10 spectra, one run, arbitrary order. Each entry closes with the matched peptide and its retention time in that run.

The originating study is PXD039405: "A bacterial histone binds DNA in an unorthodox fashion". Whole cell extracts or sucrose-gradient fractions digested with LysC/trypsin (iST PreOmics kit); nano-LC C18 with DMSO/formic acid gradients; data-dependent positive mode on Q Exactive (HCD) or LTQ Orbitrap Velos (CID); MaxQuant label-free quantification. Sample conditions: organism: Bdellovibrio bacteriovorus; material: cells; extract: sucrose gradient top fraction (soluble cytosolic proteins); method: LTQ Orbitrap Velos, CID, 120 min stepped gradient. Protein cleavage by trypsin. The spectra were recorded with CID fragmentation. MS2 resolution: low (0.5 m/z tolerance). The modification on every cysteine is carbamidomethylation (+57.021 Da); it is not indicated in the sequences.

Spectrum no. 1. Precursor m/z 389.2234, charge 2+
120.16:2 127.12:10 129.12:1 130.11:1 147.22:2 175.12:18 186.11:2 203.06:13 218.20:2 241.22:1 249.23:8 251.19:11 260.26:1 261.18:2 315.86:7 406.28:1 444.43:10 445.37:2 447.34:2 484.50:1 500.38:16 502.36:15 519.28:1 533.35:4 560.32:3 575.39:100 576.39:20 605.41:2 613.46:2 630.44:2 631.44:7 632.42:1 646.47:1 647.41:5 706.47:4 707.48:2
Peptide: AMMLLAK
Confidence: 99%
Ions assigned:
m/z 147.22: y1
m/z 175.12: a2
m/z 203.06: b2
m/z 218.20: y2
m/z 444.43: y4
m/z 445.37: y4 isotope
m/z 560.32: b5
m/z 575.39: y5
m/z 576.39: y5 isotope
m/z 631.44: b6
m/z 632.42: b6 isotope
m/z 706.47: y6
m/z 707.48: y6 isotope
Elution time: 73.8 minutes

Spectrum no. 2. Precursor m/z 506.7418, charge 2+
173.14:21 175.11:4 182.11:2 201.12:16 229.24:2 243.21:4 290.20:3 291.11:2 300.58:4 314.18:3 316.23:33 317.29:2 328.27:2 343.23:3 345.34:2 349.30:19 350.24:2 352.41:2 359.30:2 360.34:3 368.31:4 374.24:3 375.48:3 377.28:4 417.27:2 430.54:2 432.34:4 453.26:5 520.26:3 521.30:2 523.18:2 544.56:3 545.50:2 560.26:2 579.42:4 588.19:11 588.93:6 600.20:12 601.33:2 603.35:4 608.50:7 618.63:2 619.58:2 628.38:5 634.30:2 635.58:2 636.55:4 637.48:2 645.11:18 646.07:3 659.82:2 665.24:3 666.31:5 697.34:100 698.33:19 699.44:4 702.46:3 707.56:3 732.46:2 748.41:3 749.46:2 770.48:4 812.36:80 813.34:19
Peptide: SLDPFYDR
Confidence: 99%
Ions assigned:
m/z 173.14: a2
m/z 175.11: y1
m/z 201.12: b2
m/z 290.20: y2
m/z 316.23: b3
m/z 349.30: y5(2+)
m/z 453.26: y3
m/z 560.26: b5
m/z 600.20: y4
m/z 601.33: y4 isotope
m/z 697.34: y5
m/z 698.33: y5 isotope
m/z 812.36: y6
m/z 813.34: y6 isotope
Elution time: 92.6 minutes

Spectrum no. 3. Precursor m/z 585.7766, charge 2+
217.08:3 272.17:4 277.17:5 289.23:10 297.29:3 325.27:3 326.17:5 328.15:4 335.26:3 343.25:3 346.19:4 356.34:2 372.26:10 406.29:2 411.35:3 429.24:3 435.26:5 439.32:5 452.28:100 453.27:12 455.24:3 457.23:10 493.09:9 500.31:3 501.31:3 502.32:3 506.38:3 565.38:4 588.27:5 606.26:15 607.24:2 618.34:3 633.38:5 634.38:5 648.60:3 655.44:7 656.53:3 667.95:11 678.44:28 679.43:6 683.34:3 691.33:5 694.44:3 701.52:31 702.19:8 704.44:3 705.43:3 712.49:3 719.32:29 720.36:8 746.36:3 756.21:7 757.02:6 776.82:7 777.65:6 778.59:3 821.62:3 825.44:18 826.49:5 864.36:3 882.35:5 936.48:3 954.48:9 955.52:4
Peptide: TDEM(ox)LIYNR
Confidence: 99%
Ions assigned:
m/z 217.08: b2
m/z 272.17: y2-17
m/z 289.23: y2
m/z 328.15: b3-18
m/z 346.19: b3
m/z 435.26: y3-17
m/z 452.28: y3
m/z 453.27: y3 isotope
m/z 493.09: b4
m/z 565.38: y4
m/z 588.27: b5-18
m/z 606.26: b5
m/z 607.24: b5 isotope
m/z 678.44: y5
m/z 679.43: y5 isotope
m/z 691.33: a6
m/z 719.32: b6
m/z 720.36: b6 isotope
m/z 825.44: y6
m/z 826.49: y6 isotope
m/z 864.36: b7-18
m/z 882.35: b7
m/z 936.48: y7-18
m/z 954.48: y7
m/z 955.52: y7 isotope
Elution time: 66.3 minutes

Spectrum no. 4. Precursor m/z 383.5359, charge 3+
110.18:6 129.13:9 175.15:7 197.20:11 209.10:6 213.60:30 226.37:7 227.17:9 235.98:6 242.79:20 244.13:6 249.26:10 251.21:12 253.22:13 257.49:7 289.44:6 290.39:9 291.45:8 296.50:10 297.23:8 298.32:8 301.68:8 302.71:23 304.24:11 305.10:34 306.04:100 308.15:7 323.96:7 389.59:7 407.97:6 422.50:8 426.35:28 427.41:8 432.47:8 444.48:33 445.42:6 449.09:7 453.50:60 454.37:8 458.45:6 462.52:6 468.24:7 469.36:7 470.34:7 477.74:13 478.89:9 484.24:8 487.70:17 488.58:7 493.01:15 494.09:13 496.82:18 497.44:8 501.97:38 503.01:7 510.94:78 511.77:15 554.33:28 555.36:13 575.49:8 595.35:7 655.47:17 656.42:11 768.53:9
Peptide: KDHLTGAHNR
Confidence: 99%
Ions assigned:
m/z 110.18: imm(H)
m/z 175.15: y1
m/z 227.17: b2-17
m/z 244.13: b2
m/z 249.26: y4(2+)
m/z 298.32: b5(2+)
m/z 302.71: y8(3+)
m/z 426.35: y3
m/z 427.41: y3 isotope
m/z 444.48: y8-18(2+)
m/z 453.50: y8(2+)
m/z 487.70: b9(2+)
m/z 497.44: y4
m/z 501.97: y9-18(2+)
m/z 510.94: y9(2+)
m/z 554.33: y5
m/z 555.36: y5 isotope
m/z 595.35: b5
m/z 655.47: y6
m/z 768.53: y7
Elution time: 19.8 minutes

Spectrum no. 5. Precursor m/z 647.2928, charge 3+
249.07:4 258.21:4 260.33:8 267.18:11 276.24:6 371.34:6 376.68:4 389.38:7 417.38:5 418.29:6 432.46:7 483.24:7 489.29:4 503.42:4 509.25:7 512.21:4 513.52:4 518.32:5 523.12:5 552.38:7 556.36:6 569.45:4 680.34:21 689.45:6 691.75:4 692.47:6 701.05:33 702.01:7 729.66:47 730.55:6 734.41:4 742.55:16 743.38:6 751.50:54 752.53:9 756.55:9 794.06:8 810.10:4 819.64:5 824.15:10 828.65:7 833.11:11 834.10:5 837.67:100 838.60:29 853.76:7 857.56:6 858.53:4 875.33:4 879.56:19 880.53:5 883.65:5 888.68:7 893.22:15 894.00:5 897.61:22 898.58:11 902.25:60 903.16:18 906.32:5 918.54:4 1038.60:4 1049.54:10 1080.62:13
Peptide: HESELRYPGESDTYEK
Confidence: 99%
Ions assigned:
m/z 267.18: b2
m/z 276.24: y2
m/z 483.24: b4
m/z 513.52: y9(2+)
m/z 701.05: b12(2+)
m/z 729.66: y12(2+)
m/z 742.55: y6
m/z 743.38: y6 isotope
m/z 751.50: b13(2+)
m/z 794.06: y13(2+)
m/z 824.15: b14-18(2+)
m/z 833.11: b14(2+)
m/z 837.67: y14(2+)
m/z 893.22: y15-18(2+)
m/z 897.61: b15(2+) or b7-18
m/z 902.25: y15(2+)
Elution time: 57.4 minutes

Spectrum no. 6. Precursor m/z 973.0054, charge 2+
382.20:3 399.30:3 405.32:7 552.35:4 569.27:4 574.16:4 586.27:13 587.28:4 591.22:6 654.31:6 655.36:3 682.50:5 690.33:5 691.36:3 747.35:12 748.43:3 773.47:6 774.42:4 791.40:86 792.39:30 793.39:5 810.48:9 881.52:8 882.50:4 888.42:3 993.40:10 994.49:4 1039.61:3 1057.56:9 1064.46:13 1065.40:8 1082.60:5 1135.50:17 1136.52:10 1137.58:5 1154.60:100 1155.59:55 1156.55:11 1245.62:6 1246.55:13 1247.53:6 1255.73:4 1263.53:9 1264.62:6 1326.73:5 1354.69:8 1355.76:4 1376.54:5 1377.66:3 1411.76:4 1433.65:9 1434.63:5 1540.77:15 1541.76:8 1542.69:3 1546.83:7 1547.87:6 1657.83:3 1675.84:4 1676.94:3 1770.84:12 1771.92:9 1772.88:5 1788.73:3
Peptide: LRELGIQAASDTVGETER
Confidence: 99%
Ions assigned:
m/z 382.20: b3-17
m/z 399.30: b3
m/z 405.32: y3
m/z 552.35: b5-17
m/z 569.27: b5
m/z 574.16: y5-17
m/z 591.22: y5
m/z 654.31: a6
m/z 682.50: b6
m/z 690.33: y6
m/z 791.40: y7
m/z 792.39: y7 isotope
m/z 810.48: b7
m/z 881.52: b8
m/z 882.50: b8 isotope
m/z 888.42: y8-18
m/z 993.40: y9
m/z 994.49: y9 isotope
m/z 1039.61: b10
m/z 1064.46: y10
m/z 1065.40: y10 isotope
m/z 1135.50: y11
m/z 1136.52: y11 isotope
m/z 1154.60: b11
m/z 1155.59: b11 isotope
m/z 1245.62: y12-18
m/z 1246.55: y12-17
m/z 1247.53: y12-17 isotope
m/z 1255.73: b12
m/z 1263.53: y12
m/z 1264.62: y12 isotope
m/z 1326.73: a13
m/z 1354.69: b13
m/z 1355.76: b13 isotope
m/z 1376.54: y13
m/z 1377.66: y13 isotope
m/z 1411.76: b14
m/z 1433.65: y14
m/z 1434.63: y14 isotope
m/z 1540.77: b15
m/z 1541.76: b15 isotope
m/z 1546.83: y15
m/z 1547.87: y15 isotope
m/z 1657.83: y16-18
m/z 1675.84: y16
m/z 1676.94: y16 isotope
m/z 1770.84: b17
m/z 1771.92: b17 isotope
Elution time: 83.1 minutes

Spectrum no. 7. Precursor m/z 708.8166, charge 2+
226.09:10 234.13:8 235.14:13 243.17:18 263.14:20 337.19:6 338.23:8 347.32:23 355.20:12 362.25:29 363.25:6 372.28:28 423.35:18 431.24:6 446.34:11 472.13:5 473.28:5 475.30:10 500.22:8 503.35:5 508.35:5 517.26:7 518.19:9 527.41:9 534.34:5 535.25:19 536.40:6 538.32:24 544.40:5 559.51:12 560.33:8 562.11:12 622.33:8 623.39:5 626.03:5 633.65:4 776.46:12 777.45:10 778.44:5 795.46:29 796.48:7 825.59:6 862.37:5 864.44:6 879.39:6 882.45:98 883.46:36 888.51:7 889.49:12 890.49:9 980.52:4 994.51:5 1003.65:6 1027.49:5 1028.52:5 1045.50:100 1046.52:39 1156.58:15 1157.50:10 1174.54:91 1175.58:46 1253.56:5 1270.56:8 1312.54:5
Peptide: NQEYSQEDYLK
Confidence: 99%
Ions assigned:
m/z 226.09: b2-17
m/z 243.17: b2
m/z 355.20: b3-17
m/z 372.28: b3
m/z 423.35: y3
m/z 517.26: b4-18
m/z 518.19: b4-17
m/z 535.25: b4
m/z 536.40: b4 isotope
m/z 538.32: y4
m/z 622.33: b5
m/z 795.46: y6
m/z 796.48: y6 isotope
m/z 862.37: b7-17
m/z 864.44: y7-18
m/z 879.39: b7
m/z 882.45: y7
m/z 883.46: y7 isotope
m/z 994.51: b8
m/z 1027.49: y8-18
m/z 1028.52: y8-17
m/z 1045.50: y8
m/z 1046.52: y8 isotope
m/z 1156.58: y9-18
m/z 1174.54: y9
m/z 1175.58: y9 isotope
m/z 1253.56: b10-17
m/z 1270.56: b10
Elution time: 68.6 minutes

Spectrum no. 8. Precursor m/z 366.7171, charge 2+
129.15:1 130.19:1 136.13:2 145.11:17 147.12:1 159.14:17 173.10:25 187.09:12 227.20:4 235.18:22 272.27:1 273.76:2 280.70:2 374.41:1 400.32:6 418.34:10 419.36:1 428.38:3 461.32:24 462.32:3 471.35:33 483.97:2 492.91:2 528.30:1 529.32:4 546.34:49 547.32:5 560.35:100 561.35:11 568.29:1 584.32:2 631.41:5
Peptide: TAVSNIK
Confidence: 98%
Ions assigned:
m/z 145.11: a2
m/z 147.12: y1
m/z 173.10: b2
m/z 280.70: y5(2+)
m/z 461.32: y4
m/z 462.32: y4 isotope
m/z 560.35: y5
m/z 561.35: y5 isotope
m/z 631.41: y6
Elution time: 30.0 minutes

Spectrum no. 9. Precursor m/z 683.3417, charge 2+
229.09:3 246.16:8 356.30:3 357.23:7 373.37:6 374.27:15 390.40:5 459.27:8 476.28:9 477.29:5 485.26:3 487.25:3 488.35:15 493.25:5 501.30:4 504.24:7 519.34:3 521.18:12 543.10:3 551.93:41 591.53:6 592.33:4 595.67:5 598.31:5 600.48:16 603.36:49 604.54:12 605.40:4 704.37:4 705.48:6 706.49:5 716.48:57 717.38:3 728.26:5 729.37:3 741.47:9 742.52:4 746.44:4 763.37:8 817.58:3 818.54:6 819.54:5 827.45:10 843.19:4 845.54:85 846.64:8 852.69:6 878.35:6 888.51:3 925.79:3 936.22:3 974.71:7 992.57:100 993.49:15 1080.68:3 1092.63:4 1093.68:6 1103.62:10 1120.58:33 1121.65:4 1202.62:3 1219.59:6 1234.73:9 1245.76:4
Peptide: MNQFEIDDLLK
Confidence: 99%
Ions assigned:
m/z 229.09: b2-17
m/z 246.16: b2
m/z 357.23: b3-17
m/z 373.37: y3
m/z 374.27: b3
m/z 488.35: y4
m/z 493.25: a4
m/z 504.24: b4-17
m/z 521.18: b4
m/z 551.93: y9-18(2+)
m/z 603.36: y5
m/z 604.54: y5 isotope
m/z 716.48: y6
m/z 717.38: y6 isotope
m/z 746.44: b6-17
m/z 763.37: b6
m/z 827.45: y7-18
m/z 845.54: y7
m/z 846.64: y7 isotope
m/z 878.35: b7
m/z 992.57: y8
m/z 993.49: b8
m/z 1103.62: y9-17
m/z 1120.58: y9
m/z 1121.65: y9 isotope
m/z 1202.62: b10-17
m/z 1219.59: b10
m/z 1234.73: y10
Elution time: 122.6 minutes

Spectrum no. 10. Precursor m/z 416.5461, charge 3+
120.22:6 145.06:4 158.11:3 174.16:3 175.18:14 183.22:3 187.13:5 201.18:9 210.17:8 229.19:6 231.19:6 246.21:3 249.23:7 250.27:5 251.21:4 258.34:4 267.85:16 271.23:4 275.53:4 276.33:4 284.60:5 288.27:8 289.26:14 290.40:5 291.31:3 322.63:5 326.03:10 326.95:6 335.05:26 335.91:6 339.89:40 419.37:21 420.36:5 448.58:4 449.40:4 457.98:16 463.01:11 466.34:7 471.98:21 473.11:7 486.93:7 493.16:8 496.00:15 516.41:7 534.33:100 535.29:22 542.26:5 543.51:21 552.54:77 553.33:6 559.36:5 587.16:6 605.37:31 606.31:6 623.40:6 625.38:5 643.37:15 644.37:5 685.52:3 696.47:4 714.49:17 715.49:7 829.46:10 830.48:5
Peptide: GSIHFTADLMR
Confidence: 99%
Ions assigned:
m/z 120.22: imm(F)
m/z 145.06: b2
m/z 158.11: y1-17
m/z 175.18: y1
m/z 210.17: y3(2+)
m/z 258.34: b3
m/z 267.85: y4(2+)
m/z 289.26: y2-17
m/z 419.37: y3
m/z 420.36: y3 isotope
m/z 463.01: b9-18(2+)
m/z 471.98: b9(2+)
m/z 496.00: y8(2+)
m/z 534.33: y4
m/z 535.29: y4 isotope
m/z 542.26: b5
m/z 543.51: y9-18(2+)
m/z 552.54: y9(2+)
m/z 605.37: y5
m/z 606.31: y5 isotope
m/z 625.38: b6-18
m/z 643.37: b6
m/z 644.37: b6 isotope
m/z 714.49: b7
m/z 715.49: b7 isotope
m/z 829.46: b8
m/z 830.48: b8 isotope
Elution time: 86.1 minutes